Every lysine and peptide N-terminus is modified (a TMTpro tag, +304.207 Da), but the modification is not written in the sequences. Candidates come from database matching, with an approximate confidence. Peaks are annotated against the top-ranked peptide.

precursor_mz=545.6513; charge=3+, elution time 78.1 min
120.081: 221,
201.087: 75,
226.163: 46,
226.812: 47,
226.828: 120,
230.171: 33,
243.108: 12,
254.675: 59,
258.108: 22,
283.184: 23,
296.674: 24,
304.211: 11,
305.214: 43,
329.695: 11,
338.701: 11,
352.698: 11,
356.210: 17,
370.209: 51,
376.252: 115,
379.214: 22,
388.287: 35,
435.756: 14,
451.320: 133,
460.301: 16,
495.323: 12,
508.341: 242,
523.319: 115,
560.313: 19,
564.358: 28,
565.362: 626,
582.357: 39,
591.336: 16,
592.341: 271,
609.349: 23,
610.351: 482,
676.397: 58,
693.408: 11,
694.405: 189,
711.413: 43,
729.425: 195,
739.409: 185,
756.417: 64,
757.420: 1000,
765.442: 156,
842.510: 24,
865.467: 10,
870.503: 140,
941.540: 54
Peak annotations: Imm-F 120.081, AE internal 201.087, y1^2+ 226.163, y2^2+ 254.675, AEG internal 258.108, y3^2+ 283.184, tag ion 305.214, y4-H2O^2+ 338.701, b1 376.252, y1 451.320, a2 495.323, y2 508.341, b2 523.319, y3 565.362, a3 582.357, b3-H2O 592.341, b3 610.351, y4-H2O 676.397, y4 694.405, a4 729.425, b4-H2O 739.409, b4 757.420, y5 765.442, a5 842.510, b5 870.503, b6 941.540
Possible peptides:
1. AFSFIAEGGK (prob. 99%)
Share of listed intensity explained: 88%
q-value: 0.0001
Source protein: Uncharacterized protein (Bd2685, Q6MJT3)
Location: 36-45
Protein's organism: Bdellovibrio bacteriovorus
Measured neutral mass: 1633.932 Da

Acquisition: The biological source of the sample is Bdellovibrio bacteriovorus HD100. Recorded for this sample: strain: HD100 and K-12 MG1655; material: cell pellet; genotype: wild type; medium: Ca/HEPES buffer. The peptides result from digestion with trypsin. Instrument | Orbitrap Fusion Lumos.